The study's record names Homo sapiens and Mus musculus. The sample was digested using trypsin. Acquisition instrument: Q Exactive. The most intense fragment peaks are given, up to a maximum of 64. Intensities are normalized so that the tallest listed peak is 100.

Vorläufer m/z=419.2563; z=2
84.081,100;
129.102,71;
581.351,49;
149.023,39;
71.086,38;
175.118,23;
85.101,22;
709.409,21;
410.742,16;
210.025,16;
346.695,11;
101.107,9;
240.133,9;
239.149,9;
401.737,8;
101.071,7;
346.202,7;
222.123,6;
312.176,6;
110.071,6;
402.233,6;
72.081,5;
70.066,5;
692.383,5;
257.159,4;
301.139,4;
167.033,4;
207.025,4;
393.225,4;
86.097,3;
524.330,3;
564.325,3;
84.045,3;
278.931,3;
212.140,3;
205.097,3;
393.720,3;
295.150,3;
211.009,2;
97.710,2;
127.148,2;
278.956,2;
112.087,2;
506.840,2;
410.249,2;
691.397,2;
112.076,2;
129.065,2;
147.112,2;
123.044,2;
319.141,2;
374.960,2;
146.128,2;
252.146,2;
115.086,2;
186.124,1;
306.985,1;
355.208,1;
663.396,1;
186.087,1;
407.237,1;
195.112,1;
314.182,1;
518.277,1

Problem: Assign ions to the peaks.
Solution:
175.12  y1 +R
312.18  y2 +H
524.33  y4 +LV
581.35  y5 +G
709.41  y6 +Q
355.21  y6(2+)
257.16  b2 +KQ
314.18  b3 +G
663.40  b6 +LVH
295.15  y2-17
564.33  y5-17
692.38  y6-17
346.70  y6-17(2+)
239.15  b2-18
240.13  b2-17
101.11  a1
410.25  prec-18(2+)
410.74  prec-17(2+)
407.24  int GLVH
72.08  immonium V
84.05  immonium Q-17
84.08  immonium K-17
86.10  immonium L/I
101.07  immonium Q
110.07  immonium H
112.09  immonium R-17

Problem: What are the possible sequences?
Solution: KQGLVHR
Certainty: 99%

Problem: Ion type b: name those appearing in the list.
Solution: b2, b3 and b6.

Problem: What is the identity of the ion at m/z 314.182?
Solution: m/z 314.182: b3, the first 3 residues (KQG), charge 1+.

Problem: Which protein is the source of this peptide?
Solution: Zinc finger CCHC domain-containing protein 17 (ZCCHC17, Q9NP64, Homo sapiens), residues 40 to 46; number of other genes with the same peptide: 1.

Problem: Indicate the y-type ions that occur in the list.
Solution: y1, y2, y4, y5 and y6.